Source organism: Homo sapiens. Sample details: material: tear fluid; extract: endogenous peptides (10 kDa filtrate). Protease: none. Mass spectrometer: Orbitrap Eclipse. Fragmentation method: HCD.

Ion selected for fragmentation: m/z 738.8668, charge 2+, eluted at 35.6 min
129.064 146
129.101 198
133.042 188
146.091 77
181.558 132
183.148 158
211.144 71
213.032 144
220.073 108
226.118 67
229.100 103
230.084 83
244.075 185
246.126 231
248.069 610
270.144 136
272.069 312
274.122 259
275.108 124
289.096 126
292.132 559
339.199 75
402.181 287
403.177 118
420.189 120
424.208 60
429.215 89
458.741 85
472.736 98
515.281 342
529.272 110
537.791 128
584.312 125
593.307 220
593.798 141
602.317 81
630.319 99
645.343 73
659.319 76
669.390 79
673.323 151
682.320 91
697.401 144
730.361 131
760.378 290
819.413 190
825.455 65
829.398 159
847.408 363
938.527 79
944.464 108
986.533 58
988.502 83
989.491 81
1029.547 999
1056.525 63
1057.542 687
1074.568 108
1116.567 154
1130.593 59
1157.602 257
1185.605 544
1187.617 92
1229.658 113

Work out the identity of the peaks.
y2 = 292.132 | y3 = 420.189 | y5 = 630.319 | y8 = 988.502 | y9 = 1116.567 | y10 = 1229.658 | b2 = 248.069 | b5 = 645.343 | b6 = 760.378 | b7 = 847.408 | b7++ = 424.208 | b8 = 944.464 | b8++ = 472.736 | b9 = 1057.542 | b9++ = 529.272 | b10 = 1185.605 | b10++ = 593.307 | b11++ = 673.323 | y2-H2O = 274.122 | y3-H2O = 402.181 | b7-H2O = 829.398 | b10-H2O++ = 584.312 | a2 = 220.073 | a7 = 819.413 | a9 = 1029.547 | a10 = 1157.602 | parent-NH3++ = 730.361 | int PI-CO = 183.148 | int PI = 211.144 | int QC[Carbamidomethyl] = 289.096 | int PIQ = 339.199 | imm(C(cam)) = 133.042

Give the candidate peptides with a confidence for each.
SC[Carbamidomethyl]IKRDSPIQC[Carbamidomethyl]I 99%